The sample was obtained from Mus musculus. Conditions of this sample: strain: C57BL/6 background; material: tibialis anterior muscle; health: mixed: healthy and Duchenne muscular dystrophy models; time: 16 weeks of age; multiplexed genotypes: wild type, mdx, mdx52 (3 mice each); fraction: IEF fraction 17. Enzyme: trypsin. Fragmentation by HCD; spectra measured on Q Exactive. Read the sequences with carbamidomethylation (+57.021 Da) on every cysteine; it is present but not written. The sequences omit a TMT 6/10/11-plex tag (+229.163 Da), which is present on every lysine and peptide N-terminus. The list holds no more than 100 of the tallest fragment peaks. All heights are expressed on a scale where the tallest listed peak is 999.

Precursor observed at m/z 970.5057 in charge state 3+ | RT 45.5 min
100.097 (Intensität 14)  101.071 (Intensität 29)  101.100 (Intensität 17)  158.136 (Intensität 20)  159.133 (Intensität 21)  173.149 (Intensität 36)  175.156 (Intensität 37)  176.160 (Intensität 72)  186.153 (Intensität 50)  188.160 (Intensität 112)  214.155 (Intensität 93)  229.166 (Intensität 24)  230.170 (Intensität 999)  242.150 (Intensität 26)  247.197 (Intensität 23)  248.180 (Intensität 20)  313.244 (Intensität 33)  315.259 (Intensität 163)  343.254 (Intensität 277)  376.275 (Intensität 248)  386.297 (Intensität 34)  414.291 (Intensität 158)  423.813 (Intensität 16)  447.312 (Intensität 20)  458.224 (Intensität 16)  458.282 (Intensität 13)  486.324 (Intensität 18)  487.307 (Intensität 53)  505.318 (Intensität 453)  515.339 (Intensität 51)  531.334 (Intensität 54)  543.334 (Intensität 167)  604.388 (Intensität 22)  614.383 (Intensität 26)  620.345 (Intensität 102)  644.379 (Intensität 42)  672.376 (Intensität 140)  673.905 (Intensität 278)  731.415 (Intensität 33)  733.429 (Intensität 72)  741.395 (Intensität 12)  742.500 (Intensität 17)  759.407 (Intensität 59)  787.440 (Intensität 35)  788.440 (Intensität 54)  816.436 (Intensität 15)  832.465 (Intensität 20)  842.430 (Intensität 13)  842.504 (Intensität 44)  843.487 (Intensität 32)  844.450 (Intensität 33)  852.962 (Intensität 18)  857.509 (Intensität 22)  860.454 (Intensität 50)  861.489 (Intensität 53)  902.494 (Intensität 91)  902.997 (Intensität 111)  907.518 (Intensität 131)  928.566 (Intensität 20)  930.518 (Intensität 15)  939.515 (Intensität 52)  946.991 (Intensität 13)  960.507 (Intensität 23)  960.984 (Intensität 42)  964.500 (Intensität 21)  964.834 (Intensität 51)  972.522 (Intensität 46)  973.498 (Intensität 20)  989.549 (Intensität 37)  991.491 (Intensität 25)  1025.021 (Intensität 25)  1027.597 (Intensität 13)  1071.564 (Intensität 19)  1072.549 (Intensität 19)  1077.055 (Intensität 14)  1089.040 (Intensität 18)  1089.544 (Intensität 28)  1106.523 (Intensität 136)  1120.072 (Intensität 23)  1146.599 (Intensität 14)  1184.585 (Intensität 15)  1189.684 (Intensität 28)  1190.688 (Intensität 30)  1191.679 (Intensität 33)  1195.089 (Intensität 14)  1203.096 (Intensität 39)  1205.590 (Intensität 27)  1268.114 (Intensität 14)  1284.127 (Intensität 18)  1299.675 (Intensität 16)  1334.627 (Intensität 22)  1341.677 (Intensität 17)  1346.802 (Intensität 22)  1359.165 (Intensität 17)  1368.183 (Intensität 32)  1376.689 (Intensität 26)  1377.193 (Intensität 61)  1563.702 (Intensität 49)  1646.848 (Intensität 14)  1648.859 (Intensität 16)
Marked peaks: 376.275 -> y1, 505.318 -> y2, 620.345 -> y3, 733.429 -> y4, 861.489 -> y5, 989.549 -> y6, 1346.802 -> y7, 673.905 -> y7 2+, 731.415 -> y8 2+, 788.440 -> y9 2+, 852.962 -> y10 2+, 902.494 -> y11 2+, 1284.127 -> y18 2+, 343.254 -> b1, 414.291 -> b2, 543.334 -> b3, 672.376 -> b4, 759.407 -> b5, 860.454 -> b6, 991.491 -> b7, 1106.523 -> b8, 1205.590 -> b9, 1334.627 -> b10, 1563.702 -> b12, 960.984 -> b13 2+, 1025.021 -> b14 2+, 1089.040 -> b15 2+, 1203.096 -> b17 2+, 487.307 -> y2-H2O, 972.522 -> y6-NH3, 741.395 -> b5-H2O, 315.259 -> a1, 386.297 -> a2, 515.339 -> a3, 644.379 -> a4, 832.465 -> a6, 964.500 -> p-H2O 3+, 964.834 -> p-NH3 3+, 214.155 -> internal-QL-CO, 242.150 -> internal-QL, 486.324 -> internal-KQ, 614.383 -> internal-KQQ, 101.071 -> Q immonium, 230.170 -> intact tag, 902.997 -> y11 2+ M+1, 1089.544 -> b15 2+ M+1
Assignment: LAQ[+0.9840]ESTMDVENDKQQLDEK
Reliability: very high, 99%
Modifications: deamidation on Q3
Calculated monoisotopic mass: 2908.4944 Da
Mass error: +0.3 ppm
From protein: Myosin-1 (Myh1, Q5SX40)